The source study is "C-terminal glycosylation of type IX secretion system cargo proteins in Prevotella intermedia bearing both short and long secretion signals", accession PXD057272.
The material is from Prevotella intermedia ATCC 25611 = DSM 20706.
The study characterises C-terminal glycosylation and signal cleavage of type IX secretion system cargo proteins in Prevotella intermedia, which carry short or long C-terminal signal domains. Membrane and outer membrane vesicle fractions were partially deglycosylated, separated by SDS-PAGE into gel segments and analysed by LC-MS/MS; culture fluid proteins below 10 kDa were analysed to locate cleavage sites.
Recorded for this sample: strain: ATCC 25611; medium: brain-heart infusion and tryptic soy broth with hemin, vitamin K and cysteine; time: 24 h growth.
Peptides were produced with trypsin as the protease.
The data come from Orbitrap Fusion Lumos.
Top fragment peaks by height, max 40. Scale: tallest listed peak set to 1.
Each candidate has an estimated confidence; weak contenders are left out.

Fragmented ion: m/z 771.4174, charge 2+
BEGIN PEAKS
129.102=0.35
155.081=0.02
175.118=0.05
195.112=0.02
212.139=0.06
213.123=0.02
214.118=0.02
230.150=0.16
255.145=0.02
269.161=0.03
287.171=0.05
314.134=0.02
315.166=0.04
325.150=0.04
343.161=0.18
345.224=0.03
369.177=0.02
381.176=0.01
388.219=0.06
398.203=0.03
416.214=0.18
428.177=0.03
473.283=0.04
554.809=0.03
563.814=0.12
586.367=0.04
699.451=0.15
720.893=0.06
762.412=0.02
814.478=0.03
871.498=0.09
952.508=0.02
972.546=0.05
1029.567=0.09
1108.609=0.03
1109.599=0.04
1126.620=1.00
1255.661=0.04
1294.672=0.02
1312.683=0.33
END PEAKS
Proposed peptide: TKGEPGTGDIIQAVR (confidence 99%)
Modifications: none
Calculated mass: 1540.8209 Da
Share of listed intensity explained: 81%
Cleavages seen: 13 of 14
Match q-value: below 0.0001
Protein: Pyridoxal 5'-phosphate synthase subunit PdxS (pdxS, A0A0S3UJQ7)
Location: 147-161
Neutral mass: 1540.820 Da
Peak identities: 155.08 [internal PG], 175.12 [y1], 212.14 [b2-H2O], 213.12 [b2-NH3], 230.15 [b2], 269.16 [b3-H2O], 287.17 [b3], 315.17 [internal KGE], 345.22 [y3], 388.22 [a4], 398.20 [b4-H2O], 416.21 [b4], 428.18 [internal PGTGD], 473.28 [y4], 554.81 [y11-H2O++], 563.81 [y11++], 586.37 [y5], 699.45 [y6], 720.89 [y14++], 762.41 [prec-H2O++], 814.48 [y7], 871.50 [y8], 972.55 [y9], 1029.57 [y10], 1108.61 [y11-H2O], 1109.60 [y11-NH3], 1126.62 [y11], 1255.66 [y12], 1294.67 [y13-H2O], 1312.68 [y13]